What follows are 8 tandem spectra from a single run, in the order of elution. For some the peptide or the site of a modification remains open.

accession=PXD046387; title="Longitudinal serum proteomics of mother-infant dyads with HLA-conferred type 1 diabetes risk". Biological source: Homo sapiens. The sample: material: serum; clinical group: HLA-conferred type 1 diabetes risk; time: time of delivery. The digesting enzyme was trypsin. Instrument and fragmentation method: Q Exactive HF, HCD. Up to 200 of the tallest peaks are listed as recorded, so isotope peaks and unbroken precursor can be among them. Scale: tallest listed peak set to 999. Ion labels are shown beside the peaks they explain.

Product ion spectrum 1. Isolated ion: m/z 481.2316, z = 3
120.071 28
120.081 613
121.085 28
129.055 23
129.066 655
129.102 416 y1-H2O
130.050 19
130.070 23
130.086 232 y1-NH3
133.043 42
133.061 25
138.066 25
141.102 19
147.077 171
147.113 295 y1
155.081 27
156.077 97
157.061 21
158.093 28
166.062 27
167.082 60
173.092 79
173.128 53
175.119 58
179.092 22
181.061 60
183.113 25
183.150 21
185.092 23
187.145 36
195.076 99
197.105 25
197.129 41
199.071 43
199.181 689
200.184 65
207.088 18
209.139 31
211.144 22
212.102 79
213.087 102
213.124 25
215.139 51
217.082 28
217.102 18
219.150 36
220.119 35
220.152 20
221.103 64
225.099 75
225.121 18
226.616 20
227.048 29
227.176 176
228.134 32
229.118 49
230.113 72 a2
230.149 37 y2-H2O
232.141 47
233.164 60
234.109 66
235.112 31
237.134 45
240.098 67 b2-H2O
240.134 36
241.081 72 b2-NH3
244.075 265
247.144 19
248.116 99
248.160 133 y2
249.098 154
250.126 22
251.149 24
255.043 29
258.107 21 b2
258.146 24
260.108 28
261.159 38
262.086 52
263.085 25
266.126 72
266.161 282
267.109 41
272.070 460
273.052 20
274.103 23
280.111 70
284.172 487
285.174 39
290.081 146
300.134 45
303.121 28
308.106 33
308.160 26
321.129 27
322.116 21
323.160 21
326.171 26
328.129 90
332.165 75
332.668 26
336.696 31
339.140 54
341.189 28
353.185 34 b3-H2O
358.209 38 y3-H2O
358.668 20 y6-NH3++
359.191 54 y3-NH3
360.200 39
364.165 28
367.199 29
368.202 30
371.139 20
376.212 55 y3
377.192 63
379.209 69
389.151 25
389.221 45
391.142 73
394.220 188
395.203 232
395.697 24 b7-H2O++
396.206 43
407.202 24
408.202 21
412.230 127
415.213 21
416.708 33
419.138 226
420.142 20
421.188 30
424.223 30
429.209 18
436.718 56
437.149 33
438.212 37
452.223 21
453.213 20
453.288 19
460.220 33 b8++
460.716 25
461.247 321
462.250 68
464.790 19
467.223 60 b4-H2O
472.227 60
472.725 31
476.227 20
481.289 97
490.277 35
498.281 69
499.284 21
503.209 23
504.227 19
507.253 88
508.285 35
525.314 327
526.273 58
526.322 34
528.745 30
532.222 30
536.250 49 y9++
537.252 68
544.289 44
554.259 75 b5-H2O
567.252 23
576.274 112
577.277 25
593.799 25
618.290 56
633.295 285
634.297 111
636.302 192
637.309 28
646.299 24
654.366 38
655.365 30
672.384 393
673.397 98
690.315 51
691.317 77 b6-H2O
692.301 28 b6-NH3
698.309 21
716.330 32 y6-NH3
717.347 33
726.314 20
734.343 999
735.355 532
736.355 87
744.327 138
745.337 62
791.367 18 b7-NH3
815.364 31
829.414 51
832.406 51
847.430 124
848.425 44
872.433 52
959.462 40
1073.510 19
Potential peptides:
1. QEINSHVE[Dehydrated]M[Oxidation]QTK (confidence 0.50)
2. QE[Dehydrated]INSH[Oxidation]VEMQTK (confidence 0.20)
3. QEINS[Dehydrated]HVEM[Oxidation]QTK (confidence 0.15)
Same sequence; the site is what is uncertain.
Protein match: Thyroxine-binding globulin (SERPINA7, P05543)
Protein positions: 171-182

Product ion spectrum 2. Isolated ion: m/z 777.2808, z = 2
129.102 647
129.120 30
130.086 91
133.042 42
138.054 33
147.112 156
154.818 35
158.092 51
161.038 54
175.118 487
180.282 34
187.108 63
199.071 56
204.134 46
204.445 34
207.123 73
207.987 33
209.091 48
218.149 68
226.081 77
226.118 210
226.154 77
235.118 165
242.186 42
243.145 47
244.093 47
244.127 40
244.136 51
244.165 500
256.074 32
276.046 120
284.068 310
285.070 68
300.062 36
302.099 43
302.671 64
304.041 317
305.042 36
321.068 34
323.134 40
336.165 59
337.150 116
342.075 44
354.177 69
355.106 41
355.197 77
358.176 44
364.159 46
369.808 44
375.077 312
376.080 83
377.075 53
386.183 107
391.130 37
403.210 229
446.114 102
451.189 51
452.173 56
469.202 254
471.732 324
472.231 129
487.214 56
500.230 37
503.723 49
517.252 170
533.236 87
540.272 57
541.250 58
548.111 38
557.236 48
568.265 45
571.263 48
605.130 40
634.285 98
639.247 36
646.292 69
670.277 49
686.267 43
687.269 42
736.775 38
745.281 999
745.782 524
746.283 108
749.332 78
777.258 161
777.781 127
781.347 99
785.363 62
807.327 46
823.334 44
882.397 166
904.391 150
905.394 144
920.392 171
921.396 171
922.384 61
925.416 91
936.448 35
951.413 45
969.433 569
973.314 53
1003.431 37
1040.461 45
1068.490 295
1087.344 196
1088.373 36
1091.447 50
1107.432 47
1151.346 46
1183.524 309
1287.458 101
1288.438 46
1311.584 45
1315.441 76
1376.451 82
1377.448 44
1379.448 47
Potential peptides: unknown

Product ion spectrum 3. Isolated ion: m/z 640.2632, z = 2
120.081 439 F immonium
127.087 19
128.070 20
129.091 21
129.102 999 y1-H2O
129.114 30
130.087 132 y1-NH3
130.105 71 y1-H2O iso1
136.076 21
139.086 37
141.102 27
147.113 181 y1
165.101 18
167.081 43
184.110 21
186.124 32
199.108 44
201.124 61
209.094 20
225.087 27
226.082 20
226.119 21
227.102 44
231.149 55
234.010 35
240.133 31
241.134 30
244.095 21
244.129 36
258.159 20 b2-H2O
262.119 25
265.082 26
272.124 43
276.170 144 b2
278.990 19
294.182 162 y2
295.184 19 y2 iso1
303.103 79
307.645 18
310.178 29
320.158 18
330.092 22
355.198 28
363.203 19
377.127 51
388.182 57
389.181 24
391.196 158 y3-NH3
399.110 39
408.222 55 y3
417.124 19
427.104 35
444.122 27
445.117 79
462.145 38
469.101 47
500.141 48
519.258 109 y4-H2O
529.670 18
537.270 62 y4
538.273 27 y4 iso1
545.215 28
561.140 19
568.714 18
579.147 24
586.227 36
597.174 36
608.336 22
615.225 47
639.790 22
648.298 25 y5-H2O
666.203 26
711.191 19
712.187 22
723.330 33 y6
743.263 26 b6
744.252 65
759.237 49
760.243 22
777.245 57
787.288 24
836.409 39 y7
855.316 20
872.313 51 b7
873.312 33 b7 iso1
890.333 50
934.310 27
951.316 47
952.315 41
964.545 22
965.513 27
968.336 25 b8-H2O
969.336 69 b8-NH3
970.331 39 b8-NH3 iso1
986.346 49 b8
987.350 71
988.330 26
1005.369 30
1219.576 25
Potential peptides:
1. FKDLGEENFK, carrying an iron(III) ion in place of three protons (+52.911 Da) at an undetermined site (confidence 0.90)
Protein match: Albumin (ALB, P02768)
Protein positions: 35-44

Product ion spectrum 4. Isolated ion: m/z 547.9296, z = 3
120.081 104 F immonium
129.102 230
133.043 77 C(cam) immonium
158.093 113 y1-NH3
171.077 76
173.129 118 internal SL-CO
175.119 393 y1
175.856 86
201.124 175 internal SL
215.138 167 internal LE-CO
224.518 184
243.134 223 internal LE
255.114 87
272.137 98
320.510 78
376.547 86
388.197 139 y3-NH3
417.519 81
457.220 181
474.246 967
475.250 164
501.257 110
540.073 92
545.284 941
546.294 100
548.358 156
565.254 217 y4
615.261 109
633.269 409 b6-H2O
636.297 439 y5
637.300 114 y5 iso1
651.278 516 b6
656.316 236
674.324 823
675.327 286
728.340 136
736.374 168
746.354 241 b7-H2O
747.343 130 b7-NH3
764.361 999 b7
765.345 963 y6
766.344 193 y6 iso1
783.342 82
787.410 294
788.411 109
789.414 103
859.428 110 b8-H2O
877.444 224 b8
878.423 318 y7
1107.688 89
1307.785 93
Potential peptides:
1. KC[Carbamidomethyl]STSSLLEAC[Carbamidomethyl]T[Dehydrated]FR (confidence 0.40)

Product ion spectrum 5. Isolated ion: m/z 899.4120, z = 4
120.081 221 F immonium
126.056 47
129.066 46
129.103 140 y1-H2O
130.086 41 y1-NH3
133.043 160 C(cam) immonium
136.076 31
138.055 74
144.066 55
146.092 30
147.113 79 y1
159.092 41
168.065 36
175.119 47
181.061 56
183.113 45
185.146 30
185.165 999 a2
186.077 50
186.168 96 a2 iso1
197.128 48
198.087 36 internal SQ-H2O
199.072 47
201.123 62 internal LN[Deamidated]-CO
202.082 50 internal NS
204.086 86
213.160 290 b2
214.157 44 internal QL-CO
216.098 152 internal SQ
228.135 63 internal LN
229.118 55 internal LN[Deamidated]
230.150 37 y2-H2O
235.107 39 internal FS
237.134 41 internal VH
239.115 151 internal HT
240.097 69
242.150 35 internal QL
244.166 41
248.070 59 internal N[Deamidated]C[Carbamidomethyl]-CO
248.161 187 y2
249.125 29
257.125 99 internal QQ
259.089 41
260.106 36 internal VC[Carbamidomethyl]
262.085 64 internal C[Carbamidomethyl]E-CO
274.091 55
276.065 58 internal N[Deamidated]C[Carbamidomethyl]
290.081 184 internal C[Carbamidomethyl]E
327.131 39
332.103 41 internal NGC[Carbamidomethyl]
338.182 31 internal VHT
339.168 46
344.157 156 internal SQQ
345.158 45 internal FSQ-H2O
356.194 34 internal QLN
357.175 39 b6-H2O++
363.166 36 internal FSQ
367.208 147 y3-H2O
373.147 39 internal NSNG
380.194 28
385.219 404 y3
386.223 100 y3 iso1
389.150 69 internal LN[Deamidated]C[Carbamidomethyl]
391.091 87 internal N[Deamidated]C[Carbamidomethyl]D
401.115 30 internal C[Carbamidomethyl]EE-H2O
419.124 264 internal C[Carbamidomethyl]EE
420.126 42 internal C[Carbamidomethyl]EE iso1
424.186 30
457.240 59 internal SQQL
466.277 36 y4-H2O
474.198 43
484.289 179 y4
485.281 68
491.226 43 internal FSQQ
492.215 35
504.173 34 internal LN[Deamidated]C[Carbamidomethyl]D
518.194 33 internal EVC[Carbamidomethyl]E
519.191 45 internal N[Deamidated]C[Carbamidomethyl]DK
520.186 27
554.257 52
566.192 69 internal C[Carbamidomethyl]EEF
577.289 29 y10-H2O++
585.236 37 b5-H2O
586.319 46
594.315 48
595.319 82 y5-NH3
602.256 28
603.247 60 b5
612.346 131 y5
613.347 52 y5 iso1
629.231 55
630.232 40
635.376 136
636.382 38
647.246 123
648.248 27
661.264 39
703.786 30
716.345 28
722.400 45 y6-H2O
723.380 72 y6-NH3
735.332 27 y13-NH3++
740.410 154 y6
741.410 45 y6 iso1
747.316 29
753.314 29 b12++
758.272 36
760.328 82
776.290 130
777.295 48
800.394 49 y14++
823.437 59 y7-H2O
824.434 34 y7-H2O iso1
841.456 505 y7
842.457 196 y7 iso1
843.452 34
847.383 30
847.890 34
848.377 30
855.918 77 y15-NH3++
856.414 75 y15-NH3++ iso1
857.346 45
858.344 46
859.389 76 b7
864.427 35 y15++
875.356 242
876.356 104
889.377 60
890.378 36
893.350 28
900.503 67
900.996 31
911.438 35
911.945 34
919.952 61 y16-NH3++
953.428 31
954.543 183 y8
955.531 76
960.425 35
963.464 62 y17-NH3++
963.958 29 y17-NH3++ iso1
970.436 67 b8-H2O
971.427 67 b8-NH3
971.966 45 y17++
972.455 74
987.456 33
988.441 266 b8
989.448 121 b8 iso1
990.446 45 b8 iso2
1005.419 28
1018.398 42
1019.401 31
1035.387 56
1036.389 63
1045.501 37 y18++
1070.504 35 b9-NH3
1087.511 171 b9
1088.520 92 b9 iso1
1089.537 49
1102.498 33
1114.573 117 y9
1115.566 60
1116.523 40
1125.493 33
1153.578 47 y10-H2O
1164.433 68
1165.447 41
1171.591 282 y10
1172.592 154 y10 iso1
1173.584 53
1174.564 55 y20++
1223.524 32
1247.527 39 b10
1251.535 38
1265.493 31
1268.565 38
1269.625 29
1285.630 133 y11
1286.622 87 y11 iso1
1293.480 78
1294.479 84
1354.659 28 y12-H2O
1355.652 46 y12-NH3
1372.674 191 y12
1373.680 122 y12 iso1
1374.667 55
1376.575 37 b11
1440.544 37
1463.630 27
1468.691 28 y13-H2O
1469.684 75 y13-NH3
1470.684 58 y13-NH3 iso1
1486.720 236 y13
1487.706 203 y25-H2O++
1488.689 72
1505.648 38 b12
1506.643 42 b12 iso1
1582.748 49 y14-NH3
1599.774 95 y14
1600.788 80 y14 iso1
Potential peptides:
1. VLN[Deamidated]C[Carbamidomethyl]DKQEVC[Carbamidomethyl]EEFSQQLNSNGC[Carbamidomethyl]ITQQVHTK (confidence 0.90)
2. VLNC[Carbamidomethyl]DKQ[Deamidated]EVC[Carbamidomethyl]EEFSQQLNSNGC[Carbamidomethyl]ITQQVHTK (confidence 0.05)
Same sequence; the site is what is uncertain.
Monoisotopic mass: 3593.6185 Da
Precursor mass error: +0.1 ppm
Bond coverage: 24 of 29
Protein match: Pregnancy zone protein (PZP, P20742)
Protein positions: 274-303
Residues whose order the peaks leave open: V1-L2, N3-D5, K6-Q7, S14-Q15

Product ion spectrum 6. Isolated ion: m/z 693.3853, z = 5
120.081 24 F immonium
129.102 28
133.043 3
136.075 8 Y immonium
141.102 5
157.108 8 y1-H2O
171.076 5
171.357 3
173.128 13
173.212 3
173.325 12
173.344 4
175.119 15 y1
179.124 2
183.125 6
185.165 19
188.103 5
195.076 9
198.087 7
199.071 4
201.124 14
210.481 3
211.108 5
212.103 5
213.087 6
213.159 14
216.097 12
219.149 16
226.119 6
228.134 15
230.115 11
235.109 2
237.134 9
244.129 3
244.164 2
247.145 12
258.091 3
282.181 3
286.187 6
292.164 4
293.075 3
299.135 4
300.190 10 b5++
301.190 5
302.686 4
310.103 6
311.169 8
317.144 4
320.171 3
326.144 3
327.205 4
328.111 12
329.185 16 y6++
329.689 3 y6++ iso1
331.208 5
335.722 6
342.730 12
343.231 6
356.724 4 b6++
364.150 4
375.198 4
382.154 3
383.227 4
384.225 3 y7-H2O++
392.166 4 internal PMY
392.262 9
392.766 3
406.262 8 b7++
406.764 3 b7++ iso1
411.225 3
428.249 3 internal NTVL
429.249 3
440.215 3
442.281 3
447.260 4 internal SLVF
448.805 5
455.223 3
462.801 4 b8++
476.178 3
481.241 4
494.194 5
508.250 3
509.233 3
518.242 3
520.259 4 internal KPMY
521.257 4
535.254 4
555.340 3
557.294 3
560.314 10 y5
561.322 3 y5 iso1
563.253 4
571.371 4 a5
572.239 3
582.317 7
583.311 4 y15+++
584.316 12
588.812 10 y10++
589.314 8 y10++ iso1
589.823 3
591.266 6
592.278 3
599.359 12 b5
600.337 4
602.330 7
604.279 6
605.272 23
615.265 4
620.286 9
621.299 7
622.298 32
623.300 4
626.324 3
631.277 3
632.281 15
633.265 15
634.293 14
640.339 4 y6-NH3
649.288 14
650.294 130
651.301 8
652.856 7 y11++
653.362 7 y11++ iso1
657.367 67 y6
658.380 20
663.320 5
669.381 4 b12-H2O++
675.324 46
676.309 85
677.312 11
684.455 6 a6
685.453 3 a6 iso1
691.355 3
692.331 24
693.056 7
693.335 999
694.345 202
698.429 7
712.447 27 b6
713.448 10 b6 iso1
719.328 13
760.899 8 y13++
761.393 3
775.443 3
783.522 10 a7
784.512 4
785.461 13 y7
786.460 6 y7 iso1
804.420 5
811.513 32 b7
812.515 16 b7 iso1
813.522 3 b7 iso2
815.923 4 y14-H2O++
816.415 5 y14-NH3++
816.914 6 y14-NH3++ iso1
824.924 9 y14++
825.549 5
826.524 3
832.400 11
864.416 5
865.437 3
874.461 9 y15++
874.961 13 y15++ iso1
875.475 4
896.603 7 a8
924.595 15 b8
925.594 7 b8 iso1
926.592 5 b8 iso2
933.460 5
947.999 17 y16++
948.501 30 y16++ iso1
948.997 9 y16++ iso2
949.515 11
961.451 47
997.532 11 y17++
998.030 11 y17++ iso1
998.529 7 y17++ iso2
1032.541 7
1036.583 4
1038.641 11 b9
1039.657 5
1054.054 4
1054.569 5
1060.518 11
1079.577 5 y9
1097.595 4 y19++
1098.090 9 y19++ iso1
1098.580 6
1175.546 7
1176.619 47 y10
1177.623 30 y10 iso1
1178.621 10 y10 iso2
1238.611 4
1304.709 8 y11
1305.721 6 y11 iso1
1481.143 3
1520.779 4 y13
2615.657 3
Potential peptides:
1. KRNTVLVLNTQ[Deamidated]SLVFVQTDKPMYKPGQTVR selected as M+1 (confidence 0.65)
2. KRNTVLVLN[Deamidated]TQSLVFVQTDKPMYKPGQTVR selected as M+1 (confidence 0.15)
3. KRNTVLVLNTQSLVFVQTDKPMYKPGQTVR selected as M+2 (confidence 0.10)
Either deamidation, or the instrument picked a heavier isotope.
Protein match: Pregnancy zone protein (PZP, P20742)
Protein positions: 115-144

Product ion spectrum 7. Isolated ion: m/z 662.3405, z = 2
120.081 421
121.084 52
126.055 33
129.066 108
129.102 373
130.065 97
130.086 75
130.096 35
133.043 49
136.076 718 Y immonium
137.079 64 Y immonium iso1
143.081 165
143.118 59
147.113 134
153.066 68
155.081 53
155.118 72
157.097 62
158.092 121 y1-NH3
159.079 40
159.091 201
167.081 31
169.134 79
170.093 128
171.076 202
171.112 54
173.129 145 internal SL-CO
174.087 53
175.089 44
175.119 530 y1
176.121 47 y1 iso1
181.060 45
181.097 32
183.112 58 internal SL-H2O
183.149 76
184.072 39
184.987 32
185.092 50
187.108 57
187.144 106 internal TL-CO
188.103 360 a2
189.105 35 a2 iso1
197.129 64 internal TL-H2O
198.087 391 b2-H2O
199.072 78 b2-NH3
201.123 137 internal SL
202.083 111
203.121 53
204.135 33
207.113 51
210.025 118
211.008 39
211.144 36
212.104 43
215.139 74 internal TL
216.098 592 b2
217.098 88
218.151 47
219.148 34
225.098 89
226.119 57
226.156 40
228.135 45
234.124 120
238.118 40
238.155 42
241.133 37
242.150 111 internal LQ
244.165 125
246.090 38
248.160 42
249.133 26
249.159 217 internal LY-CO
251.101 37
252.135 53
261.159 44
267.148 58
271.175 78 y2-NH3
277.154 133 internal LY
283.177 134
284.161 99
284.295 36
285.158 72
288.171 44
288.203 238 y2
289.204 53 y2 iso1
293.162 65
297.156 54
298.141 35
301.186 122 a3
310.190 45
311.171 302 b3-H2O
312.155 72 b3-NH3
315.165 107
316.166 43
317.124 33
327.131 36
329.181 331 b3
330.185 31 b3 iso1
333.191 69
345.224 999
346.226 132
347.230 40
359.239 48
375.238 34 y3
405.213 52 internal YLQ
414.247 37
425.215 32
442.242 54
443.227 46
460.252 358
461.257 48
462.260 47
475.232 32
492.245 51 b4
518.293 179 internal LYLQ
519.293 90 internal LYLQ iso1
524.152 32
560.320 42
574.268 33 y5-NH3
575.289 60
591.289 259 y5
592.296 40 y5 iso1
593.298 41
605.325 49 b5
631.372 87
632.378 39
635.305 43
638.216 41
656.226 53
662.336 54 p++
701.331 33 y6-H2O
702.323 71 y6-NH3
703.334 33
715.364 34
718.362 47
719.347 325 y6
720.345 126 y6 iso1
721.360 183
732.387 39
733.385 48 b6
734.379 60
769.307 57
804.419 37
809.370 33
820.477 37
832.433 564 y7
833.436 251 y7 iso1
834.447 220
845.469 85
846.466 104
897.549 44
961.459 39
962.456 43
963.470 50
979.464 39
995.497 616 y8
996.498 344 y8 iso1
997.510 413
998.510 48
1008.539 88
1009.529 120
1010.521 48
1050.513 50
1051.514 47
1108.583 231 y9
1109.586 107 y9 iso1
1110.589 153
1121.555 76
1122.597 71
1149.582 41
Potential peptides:
1. NTLYLQM[Oxidation]S[Dehydrated]SLR (confidence 0.45)
2. NTLYLQM[Oxidation]SS[Dehydrated]LR (confidence 0.45)
Same sequence; the site is what is uncertain.
Protein match: Immunoglobulin heavy variable 3-64D (IGHV3-64D, A0A0J9YX35)
Protein positions: 96-106

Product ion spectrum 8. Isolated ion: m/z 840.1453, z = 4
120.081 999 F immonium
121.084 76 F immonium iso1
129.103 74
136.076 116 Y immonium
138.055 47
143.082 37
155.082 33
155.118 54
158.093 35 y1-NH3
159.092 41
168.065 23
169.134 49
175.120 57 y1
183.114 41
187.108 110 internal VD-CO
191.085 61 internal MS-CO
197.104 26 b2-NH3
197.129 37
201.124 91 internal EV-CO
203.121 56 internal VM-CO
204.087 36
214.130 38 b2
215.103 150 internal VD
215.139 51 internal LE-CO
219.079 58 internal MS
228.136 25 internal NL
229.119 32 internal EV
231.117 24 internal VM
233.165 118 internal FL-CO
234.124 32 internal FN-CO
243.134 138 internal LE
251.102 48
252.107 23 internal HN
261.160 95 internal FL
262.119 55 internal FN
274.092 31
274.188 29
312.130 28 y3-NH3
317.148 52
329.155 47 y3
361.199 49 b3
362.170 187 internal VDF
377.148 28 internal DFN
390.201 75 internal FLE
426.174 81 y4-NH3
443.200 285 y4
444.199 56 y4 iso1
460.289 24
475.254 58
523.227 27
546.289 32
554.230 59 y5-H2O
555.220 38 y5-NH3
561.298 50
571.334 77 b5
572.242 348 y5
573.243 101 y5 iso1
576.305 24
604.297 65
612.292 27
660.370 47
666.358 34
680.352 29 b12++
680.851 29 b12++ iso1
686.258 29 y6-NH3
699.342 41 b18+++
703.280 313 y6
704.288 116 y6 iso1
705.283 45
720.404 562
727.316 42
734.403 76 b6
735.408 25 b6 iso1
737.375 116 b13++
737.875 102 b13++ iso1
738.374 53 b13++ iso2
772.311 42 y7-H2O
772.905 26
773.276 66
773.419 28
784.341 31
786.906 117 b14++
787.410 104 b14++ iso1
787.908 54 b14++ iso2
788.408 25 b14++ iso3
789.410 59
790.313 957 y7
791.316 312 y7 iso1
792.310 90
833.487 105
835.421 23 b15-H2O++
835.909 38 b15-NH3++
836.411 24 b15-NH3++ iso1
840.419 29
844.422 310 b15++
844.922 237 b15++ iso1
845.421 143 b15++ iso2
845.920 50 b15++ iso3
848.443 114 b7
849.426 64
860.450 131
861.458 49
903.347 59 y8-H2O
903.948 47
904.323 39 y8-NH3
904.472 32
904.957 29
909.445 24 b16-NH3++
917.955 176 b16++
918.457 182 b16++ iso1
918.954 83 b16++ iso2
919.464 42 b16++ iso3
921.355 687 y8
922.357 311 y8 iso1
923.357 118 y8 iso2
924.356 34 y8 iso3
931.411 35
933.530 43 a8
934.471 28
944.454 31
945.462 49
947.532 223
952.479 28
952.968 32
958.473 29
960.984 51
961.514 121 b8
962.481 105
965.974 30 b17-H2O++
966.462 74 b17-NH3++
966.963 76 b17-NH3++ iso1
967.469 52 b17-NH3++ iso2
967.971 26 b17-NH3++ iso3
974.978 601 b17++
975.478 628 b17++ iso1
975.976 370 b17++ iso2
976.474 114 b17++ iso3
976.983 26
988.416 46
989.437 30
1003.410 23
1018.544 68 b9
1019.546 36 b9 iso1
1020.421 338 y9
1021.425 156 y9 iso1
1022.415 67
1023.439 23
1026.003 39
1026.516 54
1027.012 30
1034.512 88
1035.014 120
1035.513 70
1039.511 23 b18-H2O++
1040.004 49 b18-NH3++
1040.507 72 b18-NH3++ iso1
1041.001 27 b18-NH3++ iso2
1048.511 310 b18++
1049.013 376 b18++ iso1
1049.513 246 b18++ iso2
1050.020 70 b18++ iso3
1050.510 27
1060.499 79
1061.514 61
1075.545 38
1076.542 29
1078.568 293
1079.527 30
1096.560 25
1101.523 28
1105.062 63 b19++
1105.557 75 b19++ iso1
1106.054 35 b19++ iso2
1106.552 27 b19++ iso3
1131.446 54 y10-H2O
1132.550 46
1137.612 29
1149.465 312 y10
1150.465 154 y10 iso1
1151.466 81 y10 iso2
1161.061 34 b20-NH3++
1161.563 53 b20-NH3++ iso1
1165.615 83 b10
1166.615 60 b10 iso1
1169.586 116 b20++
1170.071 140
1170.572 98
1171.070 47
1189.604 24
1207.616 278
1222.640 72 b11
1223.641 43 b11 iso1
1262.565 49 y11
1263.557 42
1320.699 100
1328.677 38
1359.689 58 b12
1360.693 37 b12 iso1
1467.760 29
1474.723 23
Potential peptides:
1. GRFPLYNLGFGHNVDFNFLEVMSMENN[Ammonia-loss]GR (confidence 0.50)
2. GRFPLYNLGFGHNVDFNFLEVMSMEN[Ammonia-loss]NGR (confidence 0.25)
Same sequence; the site is what is uncertain.